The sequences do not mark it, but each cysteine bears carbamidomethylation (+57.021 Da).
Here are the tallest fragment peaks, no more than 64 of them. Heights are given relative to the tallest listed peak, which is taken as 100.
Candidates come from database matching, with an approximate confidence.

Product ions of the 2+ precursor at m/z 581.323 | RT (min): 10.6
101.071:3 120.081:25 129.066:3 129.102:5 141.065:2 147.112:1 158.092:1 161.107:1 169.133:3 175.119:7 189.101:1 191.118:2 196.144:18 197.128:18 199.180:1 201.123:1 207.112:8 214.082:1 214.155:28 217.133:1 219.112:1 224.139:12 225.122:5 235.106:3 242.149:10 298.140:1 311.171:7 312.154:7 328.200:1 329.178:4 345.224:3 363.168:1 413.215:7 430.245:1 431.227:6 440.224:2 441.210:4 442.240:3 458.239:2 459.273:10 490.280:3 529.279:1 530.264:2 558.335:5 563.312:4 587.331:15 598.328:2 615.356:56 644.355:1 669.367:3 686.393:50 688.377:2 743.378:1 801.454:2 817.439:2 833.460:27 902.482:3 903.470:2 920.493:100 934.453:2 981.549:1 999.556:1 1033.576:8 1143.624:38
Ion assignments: a1 at 101.071, imm F at 120.081, int(AG) at 129.066, y1-NH3 at 158.092, y1 at 175.119, int(FA-CO) at 191.118, int(LS) at 201.123, int(SF-CO) at 207.112, a2 at 214.155, int(FA) at 219.112, b2-H2O at 224.139, b2-NH3 at 225.122, int(SF) at 235.106, b2 at 242.149, b3-H2O at 311.171, b3-NH3 at 312.154, y3-NH3 at 328.200, b3 at 329.178, y3 at 345.224, int(SFAG) at 363.168, y4-NH3 at 442.240, b4-H2O at 458.239, b5-H2O at 529.279, b5-NH3 at 530.264, y5 at 558.335, y6-NH3 at 598.328, y6 at 615.356, y7-NH3 at 669.367, y7 at 686.393, y8 at 833.460, y9-H2O at 902.482, y9-NH3 at 903.470, y9 at 920.493, y10 at 1033.576
Best candidate: QLSFAGVNGLR
How sure: almost certain
Formula: C51H84N16O15; Share of listed intensity explained: 72%; Cleavages seen: 8 of 10; Residues whose order the peaks leave open: V7-N8, G9-L10

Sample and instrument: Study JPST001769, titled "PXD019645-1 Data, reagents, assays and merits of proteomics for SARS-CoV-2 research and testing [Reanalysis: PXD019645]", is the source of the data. Proteolytic enzyme: trypsin. For these measurements the instrument was Orbitrap Fusion Lumos.